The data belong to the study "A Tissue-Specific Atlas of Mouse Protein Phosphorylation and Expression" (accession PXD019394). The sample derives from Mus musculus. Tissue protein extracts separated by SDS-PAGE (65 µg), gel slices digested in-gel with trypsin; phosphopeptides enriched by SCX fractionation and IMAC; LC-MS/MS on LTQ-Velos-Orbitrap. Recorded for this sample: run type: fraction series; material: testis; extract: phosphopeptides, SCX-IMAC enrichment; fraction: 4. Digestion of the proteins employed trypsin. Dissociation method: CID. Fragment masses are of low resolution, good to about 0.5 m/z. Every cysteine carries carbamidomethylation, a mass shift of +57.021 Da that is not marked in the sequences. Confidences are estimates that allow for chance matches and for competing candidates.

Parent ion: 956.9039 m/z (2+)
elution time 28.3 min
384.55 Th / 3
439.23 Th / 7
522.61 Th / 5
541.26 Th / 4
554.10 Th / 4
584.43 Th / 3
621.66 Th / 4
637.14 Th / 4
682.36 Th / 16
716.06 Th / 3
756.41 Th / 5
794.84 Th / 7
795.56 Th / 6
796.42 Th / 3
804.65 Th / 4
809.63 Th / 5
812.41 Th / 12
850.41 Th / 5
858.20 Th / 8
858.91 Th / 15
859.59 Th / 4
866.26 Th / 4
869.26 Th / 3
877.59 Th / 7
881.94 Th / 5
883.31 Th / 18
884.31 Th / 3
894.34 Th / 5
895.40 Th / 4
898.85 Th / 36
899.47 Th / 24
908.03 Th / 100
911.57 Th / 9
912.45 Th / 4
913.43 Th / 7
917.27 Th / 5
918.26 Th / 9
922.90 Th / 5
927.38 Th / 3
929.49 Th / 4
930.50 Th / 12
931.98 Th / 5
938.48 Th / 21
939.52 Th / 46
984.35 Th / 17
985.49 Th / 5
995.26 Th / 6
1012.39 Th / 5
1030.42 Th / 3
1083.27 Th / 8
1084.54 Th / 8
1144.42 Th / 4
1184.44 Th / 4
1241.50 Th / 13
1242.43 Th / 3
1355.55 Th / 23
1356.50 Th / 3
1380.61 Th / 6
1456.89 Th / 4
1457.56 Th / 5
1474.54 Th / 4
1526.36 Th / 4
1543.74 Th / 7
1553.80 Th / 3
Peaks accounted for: 439.23 y3; 541.26 b6-17; 554.10 y4; 682.36 y6; 756.41 y15^2; 812.41 b9-18; 866.26 y8-17; 883.31 y8; 884.31 y8 iso1; 908.03 parent-98^2; 929.49 b10; 984.35 y9; 1012.39 b11-18; 1030.42 b11; 1184.44 y11; 1241.50 y12; 1242.43 y12 iso1; 1355.55 y13; 1457.56 b16-17; 1474.54 b16; 1543.74 b17-98
Call: GTENGVNGTVTSNGADS(ph)PR - secure, 99%
Modified residues: phosphorylation on S17; Formula: C71H118N25O35P; Monoisotopic mass: 1911.7960 Da; Precursor error: -1.4 ppm; Share of listed intensity explained: 44%; Bond coverage: 9 of 18; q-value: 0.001; Protein: Translocating chain-associated membrane protein 1 (Tram1, Q91V04)